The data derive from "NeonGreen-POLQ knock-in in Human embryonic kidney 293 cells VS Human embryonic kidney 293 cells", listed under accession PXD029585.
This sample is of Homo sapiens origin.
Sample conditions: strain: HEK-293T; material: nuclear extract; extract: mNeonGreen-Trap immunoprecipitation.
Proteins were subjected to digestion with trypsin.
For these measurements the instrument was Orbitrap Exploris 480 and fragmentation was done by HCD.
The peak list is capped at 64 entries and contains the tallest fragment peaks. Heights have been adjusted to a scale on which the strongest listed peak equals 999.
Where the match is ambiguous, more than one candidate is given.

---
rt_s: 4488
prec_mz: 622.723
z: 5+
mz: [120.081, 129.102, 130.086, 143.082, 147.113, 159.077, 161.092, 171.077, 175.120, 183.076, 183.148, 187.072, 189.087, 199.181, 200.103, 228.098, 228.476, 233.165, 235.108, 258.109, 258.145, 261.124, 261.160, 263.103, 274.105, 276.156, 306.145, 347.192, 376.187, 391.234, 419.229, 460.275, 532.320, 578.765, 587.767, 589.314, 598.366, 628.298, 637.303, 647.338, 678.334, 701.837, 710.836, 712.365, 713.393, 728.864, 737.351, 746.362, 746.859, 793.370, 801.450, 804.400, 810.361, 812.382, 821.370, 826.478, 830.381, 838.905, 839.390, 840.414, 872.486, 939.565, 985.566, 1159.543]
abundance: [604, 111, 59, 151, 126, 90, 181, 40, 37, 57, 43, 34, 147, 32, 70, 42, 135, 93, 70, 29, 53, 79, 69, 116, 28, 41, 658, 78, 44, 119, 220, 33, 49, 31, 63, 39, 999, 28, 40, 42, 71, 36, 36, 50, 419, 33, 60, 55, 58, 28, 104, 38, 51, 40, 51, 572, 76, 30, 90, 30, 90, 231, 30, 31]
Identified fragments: 120.081 [Imm-F] | 129.102 [y1-H2O] | 130.086 [y1-NH3] | 147.113 [y1] | 183.076 [b2-NH3] | 200.103 [b2] | 258.145 [y2-H2O] | 276.156 [y2] | 678.334 [y12²⁺] | 712.365 [y6] | 728.864 [y13²⁺] | 1159.543 [y10]
Rank 1: AQPLEDLAGLKELFQTPVCTDKPTTHEK (confidence 90%)
Modified residues: none; Matched intensity: 18%; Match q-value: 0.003; Protein: Proliferation marker protein Ki-67 (MKI67, P46013); Order not fixed by the main ion series: A1-Q2, P3-Q15, P17-V18, C19-K22, P23-H26